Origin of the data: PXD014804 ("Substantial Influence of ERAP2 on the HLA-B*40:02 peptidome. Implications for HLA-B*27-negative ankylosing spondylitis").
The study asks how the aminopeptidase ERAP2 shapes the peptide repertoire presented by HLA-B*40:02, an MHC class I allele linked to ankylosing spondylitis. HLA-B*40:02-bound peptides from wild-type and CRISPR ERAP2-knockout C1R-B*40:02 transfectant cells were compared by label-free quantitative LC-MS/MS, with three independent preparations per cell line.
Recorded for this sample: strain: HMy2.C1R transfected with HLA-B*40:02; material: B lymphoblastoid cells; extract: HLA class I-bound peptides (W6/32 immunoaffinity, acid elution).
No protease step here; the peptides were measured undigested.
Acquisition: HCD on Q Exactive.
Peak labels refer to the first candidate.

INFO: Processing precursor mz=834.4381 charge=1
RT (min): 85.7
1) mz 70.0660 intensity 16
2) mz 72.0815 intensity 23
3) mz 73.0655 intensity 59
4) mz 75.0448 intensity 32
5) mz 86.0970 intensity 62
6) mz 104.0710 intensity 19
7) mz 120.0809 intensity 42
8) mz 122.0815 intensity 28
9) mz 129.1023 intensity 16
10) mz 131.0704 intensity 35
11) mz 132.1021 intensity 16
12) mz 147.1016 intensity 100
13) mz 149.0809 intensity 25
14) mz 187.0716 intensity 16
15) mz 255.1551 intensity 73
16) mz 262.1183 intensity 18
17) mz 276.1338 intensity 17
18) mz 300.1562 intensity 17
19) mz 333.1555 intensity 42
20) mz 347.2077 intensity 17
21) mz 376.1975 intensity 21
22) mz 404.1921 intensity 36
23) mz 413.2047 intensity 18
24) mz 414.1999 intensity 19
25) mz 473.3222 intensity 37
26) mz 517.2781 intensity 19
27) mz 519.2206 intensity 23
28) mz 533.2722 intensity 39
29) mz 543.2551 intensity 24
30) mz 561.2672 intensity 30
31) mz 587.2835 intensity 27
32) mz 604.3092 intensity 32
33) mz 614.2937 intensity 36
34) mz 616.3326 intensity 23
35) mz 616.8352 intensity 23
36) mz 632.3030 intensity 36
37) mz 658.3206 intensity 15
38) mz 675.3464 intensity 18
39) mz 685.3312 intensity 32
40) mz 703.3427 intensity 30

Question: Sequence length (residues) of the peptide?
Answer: 9 residues in total.

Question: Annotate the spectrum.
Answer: 132.10 (y1+) | 187.07 (b2+) | 300.16 (b3+) | 414.20 (b5+) | 561.27 (b6+) | 632.30 (b7+) | 703.34 (b8+) | 543.26 (b6-H2O+) | 614.29 (b7-H2O+) | 685.33 (b8-H2O+) | 533.27 (a6+) | 604.31 (a7+) | 675.35 (a8+) | 262.12 (internal GGF) | 276.13 (internal GFA) | 333.16 (internal GGFA) | 86.10 (imm(L/I)) | 120.08 (imm(F))

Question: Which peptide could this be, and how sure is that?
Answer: GELGGFAAI
Est. probability: 99%

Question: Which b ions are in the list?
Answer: b2, b3, b5, b6, b7 and b8.